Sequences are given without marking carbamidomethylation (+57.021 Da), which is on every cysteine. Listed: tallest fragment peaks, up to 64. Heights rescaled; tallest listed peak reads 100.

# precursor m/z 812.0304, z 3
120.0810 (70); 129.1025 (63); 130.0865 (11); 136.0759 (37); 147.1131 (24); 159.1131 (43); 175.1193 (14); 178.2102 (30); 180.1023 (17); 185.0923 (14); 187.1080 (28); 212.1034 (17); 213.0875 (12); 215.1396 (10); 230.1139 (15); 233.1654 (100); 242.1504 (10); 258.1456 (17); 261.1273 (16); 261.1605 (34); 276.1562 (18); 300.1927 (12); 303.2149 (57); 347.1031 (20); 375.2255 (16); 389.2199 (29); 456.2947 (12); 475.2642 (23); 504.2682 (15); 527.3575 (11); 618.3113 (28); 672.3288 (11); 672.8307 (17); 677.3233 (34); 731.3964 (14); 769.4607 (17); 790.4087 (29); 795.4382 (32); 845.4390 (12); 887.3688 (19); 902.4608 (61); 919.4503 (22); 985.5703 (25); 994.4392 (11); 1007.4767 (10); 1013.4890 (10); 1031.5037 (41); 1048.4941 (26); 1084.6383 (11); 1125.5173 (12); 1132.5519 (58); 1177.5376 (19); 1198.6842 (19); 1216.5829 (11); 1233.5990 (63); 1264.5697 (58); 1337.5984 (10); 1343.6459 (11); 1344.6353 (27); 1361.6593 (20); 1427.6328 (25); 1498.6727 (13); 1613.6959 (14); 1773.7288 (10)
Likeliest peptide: SVLM[+15.9949]TLCDAYSEEELSDGDKR (confident, 99%)
Modified residues: oxidation on M4 | Calculated mass: 2433.0676 Da | Error: +0.7 ppm | Cleavages seen: 16 of 20 | Order not fixed by the main ion series: S1-V2, T5-L6, S16-D17, G18-D19
Peak identities: 175.12 is y1; 303.21 is y2; 475.26 is y4; 677.32 is y6; 790.41 is y7; 919.45 is y8; 1048.49 is y9; 1177.54 is y10; 1264.57 is y11; 1427.63 is y12; 1498.67 is y13; 1613.70 is y14; 1773.73 is y15; 887.37 is y15²⁺; 994.44 is y17²⁺; 187.11 is b2; 300.19 is b3; 159.11 is a2; 347.10 is int. CDA; 136.08 is imm Y

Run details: The sample derives from Borreliella burgdorferi. Recorded for this sample: run type: fraction series; strain: B31-5A4; extract: total proteome, high pH reversed-phase fractionation; fraction: fraction 11.